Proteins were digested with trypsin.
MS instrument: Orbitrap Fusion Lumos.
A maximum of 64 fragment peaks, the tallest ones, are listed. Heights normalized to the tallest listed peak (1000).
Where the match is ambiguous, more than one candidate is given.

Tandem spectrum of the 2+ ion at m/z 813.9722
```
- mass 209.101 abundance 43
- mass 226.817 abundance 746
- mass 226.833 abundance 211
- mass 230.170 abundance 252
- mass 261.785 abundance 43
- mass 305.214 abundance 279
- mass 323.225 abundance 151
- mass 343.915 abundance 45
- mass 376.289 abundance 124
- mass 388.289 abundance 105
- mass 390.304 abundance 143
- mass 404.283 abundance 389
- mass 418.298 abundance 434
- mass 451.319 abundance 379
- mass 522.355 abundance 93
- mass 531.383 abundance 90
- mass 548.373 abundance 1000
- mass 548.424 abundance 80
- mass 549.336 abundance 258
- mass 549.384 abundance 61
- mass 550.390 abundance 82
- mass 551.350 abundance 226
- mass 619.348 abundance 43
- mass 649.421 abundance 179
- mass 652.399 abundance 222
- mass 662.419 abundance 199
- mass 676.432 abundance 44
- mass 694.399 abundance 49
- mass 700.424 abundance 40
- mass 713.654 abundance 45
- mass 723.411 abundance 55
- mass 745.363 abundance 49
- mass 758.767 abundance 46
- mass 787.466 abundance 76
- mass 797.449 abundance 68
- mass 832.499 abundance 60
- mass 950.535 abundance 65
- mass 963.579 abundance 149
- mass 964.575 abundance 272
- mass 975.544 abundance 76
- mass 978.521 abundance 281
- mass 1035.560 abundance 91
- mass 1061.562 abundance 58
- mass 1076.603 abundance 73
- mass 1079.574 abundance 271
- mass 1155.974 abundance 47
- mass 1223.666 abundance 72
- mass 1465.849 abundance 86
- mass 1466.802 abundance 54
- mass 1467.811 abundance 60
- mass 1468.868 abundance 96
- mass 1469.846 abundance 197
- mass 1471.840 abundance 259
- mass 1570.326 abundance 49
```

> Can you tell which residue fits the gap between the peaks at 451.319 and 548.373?
The spacing comes out at 97.054. That corresponds to proline (P), residue mass 97.053.

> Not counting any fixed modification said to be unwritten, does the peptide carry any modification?
Yes, the peptide carries a TMTpro tag on the N-terminus and a TMTpro tag on K8.

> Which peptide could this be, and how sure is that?
[TMTpro]-VFTYYTPK[TMTpro]
Probability correct: 99%

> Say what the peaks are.
tag ion at 305.214, a1 at 376.289, b1 at 404.283, y1 at 451.319, y2 at 548.373, b2 at 551.350, y3 at 649.421, b3 at 652.399, b4-H2O at 797.449, a5 at 950.535, y5 at 975.544, b5 at 978.521, b6-H2O at 1061.562, y6 at 1076.603, b6 at 1079.574, y7 at 1223.666